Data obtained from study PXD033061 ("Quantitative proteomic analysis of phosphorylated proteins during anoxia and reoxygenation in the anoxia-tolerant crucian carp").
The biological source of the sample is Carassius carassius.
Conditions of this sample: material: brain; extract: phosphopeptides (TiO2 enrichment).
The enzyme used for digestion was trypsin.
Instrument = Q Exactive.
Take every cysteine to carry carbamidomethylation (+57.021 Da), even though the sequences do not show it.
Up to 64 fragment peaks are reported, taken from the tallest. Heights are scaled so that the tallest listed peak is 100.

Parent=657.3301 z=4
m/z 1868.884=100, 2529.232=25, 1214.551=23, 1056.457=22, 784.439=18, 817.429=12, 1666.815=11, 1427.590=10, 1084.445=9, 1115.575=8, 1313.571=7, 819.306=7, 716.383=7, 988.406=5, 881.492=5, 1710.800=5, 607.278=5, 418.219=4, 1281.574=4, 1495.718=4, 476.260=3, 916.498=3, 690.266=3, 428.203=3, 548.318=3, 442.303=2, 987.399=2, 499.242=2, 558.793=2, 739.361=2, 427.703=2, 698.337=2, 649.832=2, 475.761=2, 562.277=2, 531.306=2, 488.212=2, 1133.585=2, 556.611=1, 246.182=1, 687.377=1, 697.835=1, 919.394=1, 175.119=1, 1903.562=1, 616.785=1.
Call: GQHQTKEEQSQITSQVTGQIGWR (probable)
Modified residues: none | Error: +0.7 ppm | Matched intensity: 13% | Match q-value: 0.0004
Ions assigned: 175.119 [y1]; 418.219 [y3]; 499.242 [b13+++]; 531.306 [y4]; 697.835 [b12++]; 716.383 [y6]; 817.429 [y7]; 916.498 [y8]; 1281.574 [b11]; 1495.718 [b13]; 1710.800 [b15]